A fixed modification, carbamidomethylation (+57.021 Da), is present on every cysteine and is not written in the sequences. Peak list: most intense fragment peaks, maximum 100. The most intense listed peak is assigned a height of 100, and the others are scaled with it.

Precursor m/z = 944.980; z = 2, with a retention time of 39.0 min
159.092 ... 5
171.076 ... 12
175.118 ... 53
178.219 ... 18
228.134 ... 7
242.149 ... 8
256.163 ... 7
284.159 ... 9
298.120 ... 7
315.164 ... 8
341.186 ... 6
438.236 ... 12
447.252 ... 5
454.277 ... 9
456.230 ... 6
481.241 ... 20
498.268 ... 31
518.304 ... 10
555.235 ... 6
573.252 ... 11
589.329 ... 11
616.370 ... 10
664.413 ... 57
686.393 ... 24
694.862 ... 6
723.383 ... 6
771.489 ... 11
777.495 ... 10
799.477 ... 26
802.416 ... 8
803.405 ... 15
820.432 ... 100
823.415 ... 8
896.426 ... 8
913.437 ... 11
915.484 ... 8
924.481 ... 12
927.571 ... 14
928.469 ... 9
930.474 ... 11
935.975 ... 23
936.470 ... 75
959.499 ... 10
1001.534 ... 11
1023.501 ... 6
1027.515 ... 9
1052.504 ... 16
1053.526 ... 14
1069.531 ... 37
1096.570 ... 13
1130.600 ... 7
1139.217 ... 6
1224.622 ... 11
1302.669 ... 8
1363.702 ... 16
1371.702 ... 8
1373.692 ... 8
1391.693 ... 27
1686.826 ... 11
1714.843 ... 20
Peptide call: LNSWFQHRPPGAPPER
Reliability: very strong, 99%
Explained intensity: 56% | Cleavages seen: 8 of 15 | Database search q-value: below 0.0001 | Species: Homo sapiens | Stretches of unproven order: L1-N2, F5-H7, P10-A12, P13-E15
Peak labels: 159.092 is immonium W | 175.118 is y1 | 228.134 is b2 | 315.164 is b3 | 481.241 is y4-17 | 498.268 is y4 | 694.862 is y12^2+ | 723.383 is y7 | 802.416 is y8-18 | 803.405 is y8-17 | 820.432 is y8 | 913.437 is b7 | 935.975 is precursor-18^2+ | 936.470 is precursor-17^2+ | 959.499 is y9-17 | 1052.504 is b8-17 | 1069.531 is b8 | 1096.570 is y10-17 | 1224.622 is y11-17 | 1363.702 is a12 | 1371.702 is y12-17 | 1373.692 is b12-18 | 1391.693 is b12 | 1714.843 is b15

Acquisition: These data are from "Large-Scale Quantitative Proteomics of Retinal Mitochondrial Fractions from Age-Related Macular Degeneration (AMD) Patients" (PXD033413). The sample was sourced from Homo sapiens. Experimental condition: material: retinal pigment epithelium, organelle-enriched fraction; clinical group: early AMD (Minnesota Grading System stage 2). The sample was digested using trypsin. What were the spectra measured on? Orbitrap Fusion Lumos.